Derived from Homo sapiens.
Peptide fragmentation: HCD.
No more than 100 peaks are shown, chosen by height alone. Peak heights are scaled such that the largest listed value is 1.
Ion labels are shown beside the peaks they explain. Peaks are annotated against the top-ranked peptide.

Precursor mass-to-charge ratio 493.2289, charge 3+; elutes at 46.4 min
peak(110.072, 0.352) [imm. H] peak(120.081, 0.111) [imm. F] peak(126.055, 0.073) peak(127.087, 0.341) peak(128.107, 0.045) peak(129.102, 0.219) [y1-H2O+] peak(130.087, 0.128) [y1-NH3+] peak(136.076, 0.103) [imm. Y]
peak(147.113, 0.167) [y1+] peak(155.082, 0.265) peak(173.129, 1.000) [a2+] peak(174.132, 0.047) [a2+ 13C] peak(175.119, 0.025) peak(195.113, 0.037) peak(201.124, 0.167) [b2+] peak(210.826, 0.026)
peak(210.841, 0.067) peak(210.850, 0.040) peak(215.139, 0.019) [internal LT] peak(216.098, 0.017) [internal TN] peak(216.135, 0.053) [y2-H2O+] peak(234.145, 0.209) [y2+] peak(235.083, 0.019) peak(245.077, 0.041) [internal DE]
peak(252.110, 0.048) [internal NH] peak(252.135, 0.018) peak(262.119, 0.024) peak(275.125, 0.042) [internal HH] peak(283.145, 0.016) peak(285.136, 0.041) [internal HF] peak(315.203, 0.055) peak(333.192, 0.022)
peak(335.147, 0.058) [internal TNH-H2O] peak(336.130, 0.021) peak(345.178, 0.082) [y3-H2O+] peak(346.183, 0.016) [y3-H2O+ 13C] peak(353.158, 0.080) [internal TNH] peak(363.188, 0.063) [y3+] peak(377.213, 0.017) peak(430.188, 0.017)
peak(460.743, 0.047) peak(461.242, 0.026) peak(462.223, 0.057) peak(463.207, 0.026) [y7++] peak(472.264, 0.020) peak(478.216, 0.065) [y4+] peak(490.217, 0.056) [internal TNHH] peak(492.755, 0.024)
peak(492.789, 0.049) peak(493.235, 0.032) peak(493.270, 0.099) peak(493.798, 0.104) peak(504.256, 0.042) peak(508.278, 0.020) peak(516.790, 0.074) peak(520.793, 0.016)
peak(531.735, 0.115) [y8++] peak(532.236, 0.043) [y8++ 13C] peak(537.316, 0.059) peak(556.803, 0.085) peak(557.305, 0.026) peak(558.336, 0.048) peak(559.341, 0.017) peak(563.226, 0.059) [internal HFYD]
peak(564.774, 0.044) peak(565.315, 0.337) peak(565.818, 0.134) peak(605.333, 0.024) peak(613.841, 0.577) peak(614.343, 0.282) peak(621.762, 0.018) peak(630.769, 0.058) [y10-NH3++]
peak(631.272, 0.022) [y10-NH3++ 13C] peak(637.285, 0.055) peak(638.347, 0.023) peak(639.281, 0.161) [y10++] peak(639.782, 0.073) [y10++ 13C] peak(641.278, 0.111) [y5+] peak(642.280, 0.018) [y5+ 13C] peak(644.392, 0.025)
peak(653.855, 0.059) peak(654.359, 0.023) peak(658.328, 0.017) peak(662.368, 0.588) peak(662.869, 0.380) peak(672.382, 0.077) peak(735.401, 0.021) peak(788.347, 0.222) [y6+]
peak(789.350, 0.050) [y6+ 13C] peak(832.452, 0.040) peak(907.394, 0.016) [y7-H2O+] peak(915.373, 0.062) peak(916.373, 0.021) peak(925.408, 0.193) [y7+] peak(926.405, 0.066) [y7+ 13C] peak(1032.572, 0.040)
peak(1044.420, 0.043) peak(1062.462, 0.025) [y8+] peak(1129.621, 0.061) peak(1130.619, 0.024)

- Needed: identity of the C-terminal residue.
  K = lysine.

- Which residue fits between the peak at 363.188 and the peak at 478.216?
  The step is 115.028; aspartate (D) has residue mass 115.027 and matches it.

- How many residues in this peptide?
  A total of 12 residues.

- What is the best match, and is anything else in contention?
    SLTNHHFYDESK	99%

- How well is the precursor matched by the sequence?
  The error is +1.0 ppm, given a calculated m/z of 493.2284.

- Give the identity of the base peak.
  m/z 173.129 is identified as a2+, representing the first 2 residues (SL), charge 1+, minus CO.